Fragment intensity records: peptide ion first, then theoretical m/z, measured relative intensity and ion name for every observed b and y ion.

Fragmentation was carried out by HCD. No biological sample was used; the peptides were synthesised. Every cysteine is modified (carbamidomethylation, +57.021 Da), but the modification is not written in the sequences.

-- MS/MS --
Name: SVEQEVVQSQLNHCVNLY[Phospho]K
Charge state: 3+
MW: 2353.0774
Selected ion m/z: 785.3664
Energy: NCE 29
| Peak m/z | abundance (%) | Ion |
| :-: | :-: | :-: |
| 1455.645 | 4 | y11 |
| 1240.554 | 3 | y9 |
| 1127.470 | 5 | y8 |
| 1084.496 | 44 | y17^2 |
| 1019.974 | 13 | y16^2 |
| 1013.427 | 10 | y7 |
| 955.945 | 68 | y15^2 |
| 891.424 | 79 | y14^2 |
| 876.369 | 4 | y6 |
| 841.890 | 100 | y13^2 |
| 792.355 | 24 | y12^2 |
| 728.326 | 40 | y11^2 |
| 672.320 | 3 | b6 |
| 617.269 | 12 | y4 |
| 573.251 | 13 | b5 |
| 564.239 | 3 | y8^2 |
| 503.227 | 8 | y3 |
| 444.209 | 4 | b4 |
| 390.142 | 17 | y2 |
| 316.150 | 13 | b3 |
| 187.108 | 43 | b2 |
| 147.113 | 4 | y1 |

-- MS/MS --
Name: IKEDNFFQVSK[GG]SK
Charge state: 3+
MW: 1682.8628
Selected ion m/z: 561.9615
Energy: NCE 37
| Peak m/z | abundance (%) | Ion |
| :-: | :-: | :-: |
| 1022.494 | 4 | b8 |
| 937.510 | 4 | y7 |
| 894.436 | 8 | b7 |
| 790.442 | 17 | y6 |
| 747.367 | 31 | b6 |
| 662.383 | 60 | y5 |
| 600.299 | 14 | b5 |
| 563.315 | 100 | y4 |
| 486.256 | 7 | b4 |
| 476.283 | 31 | y3 |
| 374.187 | 3 | b6^2 |
| 371.229 | 5 | b3 |
| 331.695 | 1 | y5^2 |
| 282.161 | 1 | y4^2 |
| 242.186 | 7 | b2 |
| 234.145 | 25 | y2 |
| 147.113 | 6 | y1 |

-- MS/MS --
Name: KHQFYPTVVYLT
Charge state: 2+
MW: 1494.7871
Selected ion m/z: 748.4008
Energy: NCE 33
| Peak m/z | abundance (%) | Ion |
| :-: | :-: | :-: |
| 1263.652 | 27 | b10 |
| 1100.589 | 100 | b9 |
| 1001.520 | 91 | b8 |
| 902.452 | 27 | b7 |
| 704.352 | 56 | b5 |
| 632.330 | 18 | b10^2 |
| 550.798 | 52 | b9^2 |
| 541.288 | 14 | b4 |
| 501.264 | 94 | b8^2 |
| 451.730 | 28 | b7^2 |
| 401.206 | 5 | b6^2 |
| 394.220 | 11 | b3 |
| 266.161 | 12 | b2 |
| 233.150 | 49 | y2 |
| 120.066 | 20 | y1 |

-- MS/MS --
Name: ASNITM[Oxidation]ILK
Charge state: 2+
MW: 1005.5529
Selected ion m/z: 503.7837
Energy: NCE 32
| Peak m/z | abundance (%) | Ion |
| :-: | :-: | :-: |
| 935.523 | 7 | y8 |
| 848.491 | 33 | y7 |
| 747.371 | 1 | b7 |
| 734.448 | 32 | y6 |
| 634.286 | 1 | b6 |
| 621.364 | 100 | y5 |
| 520.316 | 17 | y4 |
| 386.203 | 3 | b4 |
| 373.281 | 10 | y3 |
| 367.728 | 2 | y6^2 |
| 273.119 | 21 | b3 |
| 260.197 | 17 | y2 |
| 159.076 | 25 | b2 |
| 147.113 | 23 | y1 |